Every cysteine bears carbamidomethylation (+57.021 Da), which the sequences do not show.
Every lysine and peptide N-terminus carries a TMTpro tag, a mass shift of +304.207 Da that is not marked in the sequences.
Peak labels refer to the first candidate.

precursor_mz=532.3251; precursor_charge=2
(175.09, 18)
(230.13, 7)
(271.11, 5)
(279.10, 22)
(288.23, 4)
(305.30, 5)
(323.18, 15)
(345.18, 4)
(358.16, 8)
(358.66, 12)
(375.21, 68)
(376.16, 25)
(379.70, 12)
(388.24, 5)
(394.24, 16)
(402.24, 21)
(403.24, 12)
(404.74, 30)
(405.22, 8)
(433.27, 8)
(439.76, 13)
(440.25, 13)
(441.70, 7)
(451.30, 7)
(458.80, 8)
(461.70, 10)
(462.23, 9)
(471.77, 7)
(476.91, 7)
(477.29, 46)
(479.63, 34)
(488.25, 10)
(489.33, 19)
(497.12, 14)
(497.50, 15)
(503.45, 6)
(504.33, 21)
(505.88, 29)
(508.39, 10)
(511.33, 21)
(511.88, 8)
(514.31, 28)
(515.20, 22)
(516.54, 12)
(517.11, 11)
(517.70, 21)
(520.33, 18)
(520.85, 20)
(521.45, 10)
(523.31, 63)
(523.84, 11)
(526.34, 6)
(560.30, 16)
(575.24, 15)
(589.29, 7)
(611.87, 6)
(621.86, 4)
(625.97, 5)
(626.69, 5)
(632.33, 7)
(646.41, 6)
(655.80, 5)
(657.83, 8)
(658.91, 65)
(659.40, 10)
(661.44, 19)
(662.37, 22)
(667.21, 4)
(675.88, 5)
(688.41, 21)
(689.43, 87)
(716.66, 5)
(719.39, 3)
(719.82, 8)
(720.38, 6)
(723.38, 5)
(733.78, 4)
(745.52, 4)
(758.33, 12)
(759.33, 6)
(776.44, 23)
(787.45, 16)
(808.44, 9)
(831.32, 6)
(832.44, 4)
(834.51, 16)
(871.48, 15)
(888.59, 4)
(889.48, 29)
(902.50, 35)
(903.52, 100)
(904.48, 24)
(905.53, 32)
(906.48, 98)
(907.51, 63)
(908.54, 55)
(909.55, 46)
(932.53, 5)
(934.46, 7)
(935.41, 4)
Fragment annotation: 175.09 [y(1)], 288.23 [y(2)], 375.21 [y(3)], 504.33 [y(4)], 575.24 [y(5)], 688.41 [y(6)], 489.33 [b(2)], 560.30 [b(3)], 689.43 [b(4)], 776.44 [b(5)], 889.48 [b(6)], 271.11 [y(2)-17], 358.16 [y(3)-17], 758.33 [b(5)-18], 871.48 [b(6)-18], 661.44 [a(4)], 523.31 [parent-18^2], 759.33 [b(5)-18 13C]
Match: AIAESIR 65% or AIAESLR 30%

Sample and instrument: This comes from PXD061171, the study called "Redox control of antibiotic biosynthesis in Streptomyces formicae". The material is from Streptomyces formicae. Experimental condition: material: whole-cell biomass; medium: SFM agar; time: 5 days growth. Proteins were proteolysed with trypsin. Recorded with CID fragmentation (instrument: Orbitrap Eclipse). Fragments were measured at unit resolution, so match them within 0.5 m/z.